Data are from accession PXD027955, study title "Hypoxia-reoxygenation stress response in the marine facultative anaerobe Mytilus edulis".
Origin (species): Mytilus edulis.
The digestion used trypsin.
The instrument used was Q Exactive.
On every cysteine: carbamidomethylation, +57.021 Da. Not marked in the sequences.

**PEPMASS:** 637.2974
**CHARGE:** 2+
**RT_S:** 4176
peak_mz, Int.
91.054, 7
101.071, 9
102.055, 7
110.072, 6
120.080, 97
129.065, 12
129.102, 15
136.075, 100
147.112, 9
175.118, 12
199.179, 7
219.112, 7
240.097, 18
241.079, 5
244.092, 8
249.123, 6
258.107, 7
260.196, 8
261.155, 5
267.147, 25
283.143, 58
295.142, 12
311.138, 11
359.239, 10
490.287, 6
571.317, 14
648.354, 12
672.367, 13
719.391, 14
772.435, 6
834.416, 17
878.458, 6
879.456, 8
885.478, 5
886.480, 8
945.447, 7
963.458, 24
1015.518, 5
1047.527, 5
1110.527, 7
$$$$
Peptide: YFEDAGTTELK
Certainty: very high, 99%
Calculated mass: 1272.5874 Da; Error: -5.6 ppm; Matched intensity: 68%; From protein: PSMD12 (MEDL_23146, A0A8S3RQD4); Protein's organism: Mytilus edulis; Precursor neutral mass: 1272.580 Da; Residues whose order the peaks leave open: G6-T7, T8-E9
Ion assignments:
imm. Y: 136.075
imm. F: 120.080
a2: 283.143
y9: 963.458
y8: 834.416
y1-H2O: 129.102
y7: 719.391
internal AG: 129.065
y6: 648.354
b2: 311.138
internal AG-CO: 101.071
y1: 147.112
y2: 260.196
internal DAG: 244.092
y10: 1110.527
y9-H2O: 945.447
imm. E: 102.055
y4: 490.287